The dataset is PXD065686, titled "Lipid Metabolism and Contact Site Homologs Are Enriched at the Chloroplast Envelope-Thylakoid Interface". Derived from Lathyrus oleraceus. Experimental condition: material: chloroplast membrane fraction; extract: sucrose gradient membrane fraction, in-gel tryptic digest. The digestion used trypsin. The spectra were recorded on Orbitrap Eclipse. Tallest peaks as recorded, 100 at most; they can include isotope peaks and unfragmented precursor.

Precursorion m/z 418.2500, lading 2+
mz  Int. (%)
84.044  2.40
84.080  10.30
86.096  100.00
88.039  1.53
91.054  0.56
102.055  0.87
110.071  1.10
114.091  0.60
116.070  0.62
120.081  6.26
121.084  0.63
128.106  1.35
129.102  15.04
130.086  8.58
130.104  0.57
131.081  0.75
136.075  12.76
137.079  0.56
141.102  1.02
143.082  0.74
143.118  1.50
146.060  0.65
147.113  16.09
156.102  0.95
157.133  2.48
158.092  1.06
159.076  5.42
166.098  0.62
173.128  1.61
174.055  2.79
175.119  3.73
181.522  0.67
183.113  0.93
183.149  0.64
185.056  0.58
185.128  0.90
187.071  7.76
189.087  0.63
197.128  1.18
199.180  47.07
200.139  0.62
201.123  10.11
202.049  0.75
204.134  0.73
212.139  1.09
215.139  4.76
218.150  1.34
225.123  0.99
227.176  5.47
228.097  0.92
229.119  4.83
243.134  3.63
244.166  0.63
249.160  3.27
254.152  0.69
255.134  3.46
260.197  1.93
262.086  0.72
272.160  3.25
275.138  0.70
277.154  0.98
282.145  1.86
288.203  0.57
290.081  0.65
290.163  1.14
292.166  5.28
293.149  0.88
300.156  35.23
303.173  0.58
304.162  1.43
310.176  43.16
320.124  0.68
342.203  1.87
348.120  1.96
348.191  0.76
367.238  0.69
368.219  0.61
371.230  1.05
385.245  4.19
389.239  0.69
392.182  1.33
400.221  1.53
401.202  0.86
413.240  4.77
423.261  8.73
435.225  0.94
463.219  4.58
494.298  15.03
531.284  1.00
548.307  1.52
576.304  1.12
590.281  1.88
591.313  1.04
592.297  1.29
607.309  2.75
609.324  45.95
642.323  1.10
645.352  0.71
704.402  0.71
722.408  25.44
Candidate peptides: {"LLDALYK": 0.99}
Calculated monoisotopic mass: 834.4851 Da
Explained intensity: 84%
Neutral mass: 834.485 Da
Stretches of unproven order: none
Fragment ions: immonium K-NH3 = 84.08; immonium L/I = 86.10; immonium D = 88.04; y1-H2O+ = 129.10; y1-NH3+ = 130.09; y1-H2O+ isotope = 130.10; immonium Y = 136.08; immonium Y isotope = 137.08; y1+ = 147.11; internal-AL-CO = 157.13; internal-DA-CO = 159.08; internal-AL = 185.13; internal-DA = 187.07; a2+ = 199.18; internal-LD-CO = 201.12; b2+ = 227.18; internal-LD = 229.12; internal-LY-CO = 249.16; internal-LY = 277.15; y2-H2O+ = 292.17; y2-NH3+ = 293.15; internal-LDA = 300.16; y2+ = 310.18; b3+ = 342.20; internal-ALY = 348.19; a4+ = 385.25; b4+ = 413.24; y3+ = 423.26; internal-DALY = 463.22; y4+ = 494.30; y5-H2O+ = 591.31; y5-NH3+ = 592.30; y5+ = 609.32; y6-H2O+ = 704.40; y6+ = 722.41